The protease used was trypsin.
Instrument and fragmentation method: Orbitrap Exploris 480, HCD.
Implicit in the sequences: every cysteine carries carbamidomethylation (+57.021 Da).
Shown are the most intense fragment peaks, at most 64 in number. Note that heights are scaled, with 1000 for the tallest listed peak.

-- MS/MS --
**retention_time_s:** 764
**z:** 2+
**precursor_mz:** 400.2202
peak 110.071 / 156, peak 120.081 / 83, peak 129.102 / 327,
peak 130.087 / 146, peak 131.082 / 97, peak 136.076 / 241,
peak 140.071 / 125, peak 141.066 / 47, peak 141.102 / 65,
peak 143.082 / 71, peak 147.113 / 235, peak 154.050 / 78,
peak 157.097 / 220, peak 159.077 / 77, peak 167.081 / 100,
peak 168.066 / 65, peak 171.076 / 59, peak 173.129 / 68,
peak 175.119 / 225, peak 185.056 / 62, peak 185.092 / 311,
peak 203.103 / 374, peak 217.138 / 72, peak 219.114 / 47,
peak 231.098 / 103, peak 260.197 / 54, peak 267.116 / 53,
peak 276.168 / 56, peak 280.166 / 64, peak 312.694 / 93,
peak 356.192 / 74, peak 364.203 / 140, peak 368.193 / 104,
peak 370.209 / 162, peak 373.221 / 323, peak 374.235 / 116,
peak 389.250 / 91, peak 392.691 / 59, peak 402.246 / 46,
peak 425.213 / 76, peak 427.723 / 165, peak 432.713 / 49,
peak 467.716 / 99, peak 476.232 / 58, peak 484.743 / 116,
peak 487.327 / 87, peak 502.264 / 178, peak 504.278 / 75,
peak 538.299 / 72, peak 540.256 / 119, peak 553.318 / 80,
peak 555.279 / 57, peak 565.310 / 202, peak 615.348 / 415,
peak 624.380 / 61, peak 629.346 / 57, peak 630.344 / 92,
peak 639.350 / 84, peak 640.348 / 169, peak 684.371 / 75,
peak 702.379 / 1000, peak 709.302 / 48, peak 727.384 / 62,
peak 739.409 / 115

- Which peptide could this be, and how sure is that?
  - PSLEPTR | 99%

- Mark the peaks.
  157.097 a_2+ | 167.081 b_2-H2O+ | 175.119 y_1+ | 185.092 b_2+ | 276.168 y_2+ | 280.166 b_3-H2O+ | 356.192 y_3-NH3+ | 373.221 y_3+ | 502.264 y_4+ | 615.348 y_5+ | 684.371 y_6-H2O+ | 702.379 y_6+

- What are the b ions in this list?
  b2.

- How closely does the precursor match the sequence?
  From the calculated m/z, 400.2191, an error of +2.8 ppm follows.

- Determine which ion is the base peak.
  The peak at m/z 702.379 belongs to y_6+, i.e. the last 6 residues (SLEPTR), charge 1+.